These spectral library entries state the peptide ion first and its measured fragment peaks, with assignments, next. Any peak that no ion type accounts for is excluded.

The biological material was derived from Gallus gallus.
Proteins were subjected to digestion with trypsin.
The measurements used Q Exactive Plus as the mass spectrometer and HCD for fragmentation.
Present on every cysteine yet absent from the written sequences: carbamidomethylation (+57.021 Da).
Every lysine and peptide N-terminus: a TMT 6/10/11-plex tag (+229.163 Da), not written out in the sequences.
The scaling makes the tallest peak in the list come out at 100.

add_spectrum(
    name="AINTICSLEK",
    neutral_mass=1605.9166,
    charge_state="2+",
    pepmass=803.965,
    mz=np.array([230.170, 273.212, 301.207, 376.275, 386.298, 414.292, 505.317, 528.332, 601.391, 618.403, 629.384, 705.434, 714.476, 742.461, 794.957, 795.452, 848.449, 865.465, 902.500, 978.553, 989.532, 1079.598, 1102.621, 1193.631, 1231.644, 1306.726]),
    I=np.array([100, 14, 34, 70, 8, 18, 14, 16, 6, 7, 22, 11, 4, 11, 11, 18, 5, 23, 8, 8, 5, 9, 6, 15, 10, 8]),
    ion=["whole tag", "a1", "b1", "y1", "a2", "b2", "y2", "b3", "a4", "y3", "b4", "y4", "a5", "b5", "parent-H2O^2+", "parent-NH3^2+", "y5-NH3", "y5", "b6", "y6", "b7", "y7", "b8", "y8", "b9", "y9"]
)
Assignment confidence: very strong, 99%

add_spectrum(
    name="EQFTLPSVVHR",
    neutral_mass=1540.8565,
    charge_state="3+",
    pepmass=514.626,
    mz=np.array([110.071, 120.081, 157.097, 158.092, 167.081, 175.118, 185.092, 230.169, 237.134, 266.149, 284.160, 295.150, 312.177, 347.703, 394.218, 411.244, 459.276, 487.270, 493.287, 510.314, 520.286, 580.322, 597.345, 606.344, 634.338, 676.388, 677.371, 694.397, 707.391, 717.375, 735.385, 807.482, 820.475, 830.457, 848.469]),
    I=np.array([18, 47, 10, 4, 6, 30, 9, 13, 4, 6, 6, 9, 8, 24, 4, 14, 5, 56, 2, 18, 4, 2, 42, 15, 43, 8, 7, 100, 11, 38, 48, 7, 5, 3, 11]),
    ion=["Imm-H", "Imm-F", "internal PS-CO", "y1-NH3", "internal PS-H2O", "y1", "internal PS", "whole tag", "internal VH", "internal PSV-H2O", "internal PSV", "y2-NH3", "y2", "y6^2+", "y3-NH3", "y3", "a2", "b2", "y4-NH3", "y4", "internal PSVVH", "y5-NH3", "y5", "a3", "b3", "y6-H2O", "y6-NH3", "y6", "a4", "b4-H2O", "b4", "y7", "a5", "b5-H2O", "b5"]
)
Assignment confidence: very strong, 99%